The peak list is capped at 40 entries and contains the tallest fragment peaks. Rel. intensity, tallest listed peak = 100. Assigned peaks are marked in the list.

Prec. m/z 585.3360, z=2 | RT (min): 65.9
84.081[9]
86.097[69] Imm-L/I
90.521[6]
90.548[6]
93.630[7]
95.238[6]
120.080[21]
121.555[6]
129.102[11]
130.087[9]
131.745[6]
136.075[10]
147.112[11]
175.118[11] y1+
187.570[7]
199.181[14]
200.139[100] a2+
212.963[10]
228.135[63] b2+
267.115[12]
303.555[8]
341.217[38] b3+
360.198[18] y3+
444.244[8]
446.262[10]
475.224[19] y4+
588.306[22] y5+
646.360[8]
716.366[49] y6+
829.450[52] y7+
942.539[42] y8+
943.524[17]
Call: NILLQIDNAR (moderate, 75%); else NLLLQIDNAR (very weak, 20%)
The sequence fits with Ile and with Leu.
Precursor neutral mass: 1168.657 Da

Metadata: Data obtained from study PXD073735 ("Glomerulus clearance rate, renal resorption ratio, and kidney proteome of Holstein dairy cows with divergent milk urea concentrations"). The sample comes from Bos taurus. Sample conditions: strain: German Holstein; material: kidney cortex and medulla; medium: total mixed ration, 15% crude protein. Proteins were subjected to digestion with trypsin. The instrument used was Q Exactive HF.